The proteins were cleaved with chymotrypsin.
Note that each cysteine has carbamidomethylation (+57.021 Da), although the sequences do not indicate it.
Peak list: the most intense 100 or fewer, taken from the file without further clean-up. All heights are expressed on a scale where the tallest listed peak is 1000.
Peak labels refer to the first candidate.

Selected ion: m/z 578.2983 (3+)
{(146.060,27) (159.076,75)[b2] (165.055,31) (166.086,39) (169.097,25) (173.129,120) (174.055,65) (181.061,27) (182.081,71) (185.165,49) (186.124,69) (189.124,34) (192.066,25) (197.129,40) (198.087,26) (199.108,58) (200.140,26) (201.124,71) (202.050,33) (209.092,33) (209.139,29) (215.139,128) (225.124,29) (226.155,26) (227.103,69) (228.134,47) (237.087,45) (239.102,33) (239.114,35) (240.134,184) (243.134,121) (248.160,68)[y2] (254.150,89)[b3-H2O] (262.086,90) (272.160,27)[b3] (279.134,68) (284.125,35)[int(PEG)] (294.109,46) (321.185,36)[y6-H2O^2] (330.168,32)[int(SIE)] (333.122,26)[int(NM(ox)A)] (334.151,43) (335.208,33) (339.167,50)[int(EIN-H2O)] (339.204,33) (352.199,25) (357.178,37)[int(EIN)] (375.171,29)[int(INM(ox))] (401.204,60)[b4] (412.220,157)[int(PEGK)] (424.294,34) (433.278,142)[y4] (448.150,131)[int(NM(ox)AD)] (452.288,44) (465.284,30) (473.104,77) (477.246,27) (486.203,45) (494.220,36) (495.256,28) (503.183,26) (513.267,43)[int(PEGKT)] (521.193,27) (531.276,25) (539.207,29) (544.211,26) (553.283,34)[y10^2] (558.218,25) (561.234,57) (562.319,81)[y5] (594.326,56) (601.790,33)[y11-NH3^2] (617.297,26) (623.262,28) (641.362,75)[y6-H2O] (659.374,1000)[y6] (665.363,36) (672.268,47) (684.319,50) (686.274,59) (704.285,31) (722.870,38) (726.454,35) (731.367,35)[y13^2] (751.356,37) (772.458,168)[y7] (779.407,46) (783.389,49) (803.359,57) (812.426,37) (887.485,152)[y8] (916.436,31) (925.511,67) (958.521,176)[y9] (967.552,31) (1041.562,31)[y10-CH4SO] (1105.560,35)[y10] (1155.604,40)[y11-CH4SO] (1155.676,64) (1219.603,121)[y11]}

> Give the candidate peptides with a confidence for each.
ASIEINM(ox)ADIPEGKTK (0.99)